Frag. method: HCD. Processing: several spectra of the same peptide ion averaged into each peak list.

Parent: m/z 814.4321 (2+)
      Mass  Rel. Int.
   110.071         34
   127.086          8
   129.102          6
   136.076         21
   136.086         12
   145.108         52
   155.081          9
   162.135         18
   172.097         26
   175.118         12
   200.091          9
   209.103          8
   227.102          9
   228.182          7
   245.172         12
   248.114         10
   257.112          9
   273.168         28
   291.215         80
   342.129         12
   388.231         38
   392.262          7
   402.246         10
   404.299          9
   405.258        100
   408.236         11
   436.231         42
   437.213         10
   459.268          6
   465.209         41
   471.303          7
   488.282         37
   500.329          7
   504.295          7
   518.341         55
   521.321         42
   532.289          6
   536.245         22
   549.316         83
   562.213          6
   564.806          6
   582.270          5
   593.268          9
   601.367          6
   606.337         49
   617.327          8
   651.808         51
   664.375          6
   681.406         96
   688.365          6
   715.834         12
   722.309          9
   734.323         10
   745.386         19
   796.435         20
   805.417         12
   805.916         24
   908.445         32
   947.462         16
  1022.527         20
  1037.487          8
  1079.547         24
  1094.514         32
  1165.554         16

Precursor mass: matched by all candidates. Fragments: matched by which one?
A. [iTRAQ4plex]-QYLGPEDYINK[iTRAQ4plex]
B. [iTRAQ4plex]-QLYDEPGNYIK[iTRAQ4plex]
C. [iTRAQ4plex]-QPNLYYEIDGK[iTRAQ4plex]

Answer: A, [iTRAQ4plex]-QYLGPEDYINK[iTRAQ4plex].

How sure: confident, 99%
Annotated peaks:
y1 +K[iTRAQ4plex] 291.215
y2 +N 405.258
y3 +I 518.341
y4 +Y 681.406
y5 +D 796.435
y7 +PE 1022.527
y8 +G 1079.547
b1 +[iTRAQ4plex]-Q 273.168
b2 +Y 436.231
b3 +L 549.316
b4 +G 606.337
b7 +PED 947.462
y2-17 388.231
y3-18 500.329
y4-17 664.375
y6-17 908.445
b3-17 532.289
a1 245.172
a2 408.236
a3 521.321
precursor-17^2 805.916
internal GP-28 127.086
internal GP 155.081
internal PE 227.102
internal PED 342.129
immonium Y 136.076
intact tag 145.108